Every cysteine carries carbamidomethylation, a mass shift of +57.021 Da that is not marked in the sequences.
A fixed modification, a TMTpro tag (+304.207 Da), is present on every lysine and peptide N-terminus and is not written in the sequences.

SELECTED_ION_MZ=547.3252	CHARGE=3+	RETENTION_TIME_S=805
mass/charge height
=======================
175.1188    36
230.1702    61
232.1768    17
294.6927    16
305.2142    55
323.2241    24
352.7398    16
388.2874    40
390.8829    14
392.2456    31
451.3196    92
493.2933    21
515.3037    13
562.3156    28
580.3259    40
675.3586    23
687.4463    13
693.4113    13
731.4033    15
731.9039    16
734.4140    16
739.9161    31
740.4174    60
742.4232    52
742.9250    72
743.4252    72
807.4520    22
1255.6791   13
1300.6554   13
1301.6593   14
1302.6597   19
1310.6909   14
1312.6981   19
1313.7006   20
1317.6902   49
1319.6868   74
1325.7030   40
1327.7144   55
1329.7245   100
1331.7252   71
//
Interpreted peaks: tag ion at 305.2142, y3 2+ at 352.7398, b1 at 392.2456, y1 at 451.3196, b2 at 493.2933, b3-H2O at 562.3156, b3 at 580.3259, y3-NH3 at 687.4463, b4 at 693.4113, b5 at 807.4520
Rank 1: STSLNERPK
Match probability: 99%
Alternatives: none in contention
Molecular formula: C58[13C]14H124N16[15N]4O22 | Error: -0.8 ppm | Share of listed intensity explained: 23% | Backbone bonds with an ion: 7 of 8 | Protein's organism: Rattus norvegicus | Measured neutral mass: 1638.954 Da | Order taken from the database: R7-P8

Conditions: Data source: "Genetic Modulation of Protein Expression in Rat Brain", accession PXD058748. Sample from Rattus norvegicus. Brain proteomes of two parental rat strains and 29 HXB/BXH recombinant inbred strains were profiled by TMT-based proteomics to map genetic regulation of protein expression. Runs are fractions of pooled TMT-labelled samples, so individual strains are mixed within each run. Whole brain lysed in urea, Lys-C and trypsin digestion, 11-plex or 16-plex TMT labelling, offline basic reversed-phase fractionation, acidic LC-MS/MS on Orbitrap Fusion. Sample conditions: material: whole brain. The peptides come from proteins digested with trypsin. The instrument was Orbitrap Fusion, and the fragmentation method was HCD.